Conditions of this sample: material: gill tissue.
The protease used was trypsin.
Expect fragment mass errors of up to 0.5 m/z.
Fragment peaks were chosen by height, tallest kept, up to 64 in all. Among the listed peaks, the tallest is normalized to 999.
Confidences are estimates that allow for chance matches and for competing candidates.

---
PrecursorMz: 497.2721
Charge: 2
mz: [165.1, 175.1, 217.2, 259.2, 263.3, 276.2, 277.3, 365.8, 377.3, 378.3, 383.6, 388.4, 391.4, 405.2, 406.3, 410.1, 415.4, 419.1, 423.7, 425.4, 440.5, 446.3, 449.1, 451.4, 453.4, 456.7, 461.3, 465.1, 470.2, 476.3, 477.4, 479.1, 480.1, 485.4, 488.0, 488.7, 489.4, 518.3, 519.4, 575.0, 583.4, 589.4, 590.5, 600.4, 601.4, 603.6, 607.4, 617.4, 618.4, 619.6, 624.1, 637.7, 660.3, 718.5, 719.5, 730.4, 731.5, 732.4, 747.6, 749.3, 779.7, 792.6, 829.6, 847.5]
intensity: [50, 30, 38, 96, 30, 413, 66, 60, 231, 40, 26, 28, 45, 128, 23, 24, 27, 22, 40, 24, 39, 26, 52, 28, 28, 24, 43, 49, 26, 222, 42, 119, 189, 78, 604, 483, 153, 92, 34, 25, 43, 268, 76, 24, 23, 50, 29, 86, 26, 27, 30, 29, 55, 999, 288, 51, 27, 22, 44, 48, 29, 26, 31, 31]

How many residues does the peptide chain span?
Its length is 8 residues.

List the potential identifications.
FQELVTTR [99%]

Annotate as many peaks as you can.
175.1 → y1 +R
377.3 → y3 +TT
476.3 → y4 +V
589.4 → y5 +L
718.5 → y6 +E
405.2 → b3 +FQE
518.3 → b4 +L
617.4 → b5 +V
600.4 → b5-NH3
259.2 → y2-NH3 or b2-NH3
276.2 → y2 or b2
488.0 → precursor-H2O^2
378.3 → y3 iso1
406.3 → b3 iso1
477.4 → y4 iso1
519.4 → b4 iso1
590.5 → y5 iso1
618.4 → b5 iso1
719.5 → y6 iso1

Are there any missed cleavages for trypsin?
It has none.

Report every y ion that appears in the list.
y1, y3, y4, y5 and y6.

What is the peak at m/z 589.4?
m/z 589.4 represents y5, namely the last 5 residues (LVTTR), charge 1+.